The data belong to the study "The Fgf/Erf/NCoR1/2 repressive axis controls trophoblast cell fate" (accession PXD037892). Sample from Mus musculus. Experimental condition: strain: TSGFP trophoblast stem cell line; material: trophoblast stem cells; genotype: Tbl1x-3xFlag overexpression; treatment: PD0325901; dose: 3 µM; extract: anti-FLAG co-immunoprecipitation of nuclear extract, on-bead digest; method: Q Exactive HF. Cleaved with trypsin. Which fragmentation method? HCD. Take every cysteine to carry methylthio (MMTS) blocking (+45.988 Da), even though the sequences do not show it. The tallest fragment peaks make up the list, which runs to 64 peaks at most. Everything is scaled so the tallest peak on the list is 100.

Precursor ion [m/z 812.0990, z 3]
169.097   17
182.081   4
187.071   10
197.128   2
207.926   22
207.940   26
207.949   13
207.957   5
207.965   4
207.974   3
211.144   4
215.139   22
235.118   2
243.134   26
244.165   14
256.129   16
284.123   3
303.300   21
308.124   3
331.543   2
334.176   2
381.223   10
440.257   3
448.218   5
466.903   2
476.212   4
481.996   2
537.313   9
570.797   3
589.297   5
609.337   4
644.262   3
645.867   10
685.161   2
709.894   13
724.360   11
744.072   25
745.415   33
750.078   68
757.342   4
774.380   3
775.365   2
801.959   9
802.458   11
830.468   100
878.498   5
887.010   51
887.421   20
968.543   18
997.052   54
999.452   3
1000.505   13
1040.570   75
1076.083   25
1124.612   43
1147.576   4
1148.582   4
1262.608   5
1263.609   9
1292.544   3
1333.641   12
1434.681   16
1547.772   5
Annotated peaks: {"169.097": "internal PA", "187.071": "b2", "215.139": "internal LE-CO", "243.134": "internal LE", "256.129": "a3", "284.123": "b3", "308.124": "internal SGY", "334.176": "internal GYL", "440.257": "y4", "476.212": "internal PASGY", "537.313": "y5", "589.297": "internal PASGYL", "644.262": "b7-H2O", "645.867": "y13 2+", "709.894": "y14 2+", "745.415": "y15 2+", "750.078": "y23 3+", "757.342": "b8-H2O", "775.365": "b8", "801.959": "y16 2+", "802.458": "y16 2+ iso1", "830.468": "y17 2+", "878.498": "y9", "887.010": "y18 2+", "968.543": "y19 2+", "997.052": "y20 2+", "1040.570": "y21 2+", "1076.083": "y22 2+", "1124.612": "y23 2+"}
Peptide: GEPASGYLGLAQGLLEGAGRPPAPR (99%)
Modifications: none
Calculated mass: 2433.2765 Da
Precursor mass error: -0.5 ppm
Explained intensity: 69%
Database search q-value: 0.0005
Source protein: F-box/WD repeat-containing protein 8 (Fbxw8, Q8BIA4)
Location: 46-70
Organism: Mus musculus
Measured neutral mass: 2433.275 Da
Stretches of unproven order: G1-E2, G13-E16, G17-R20, P22-R25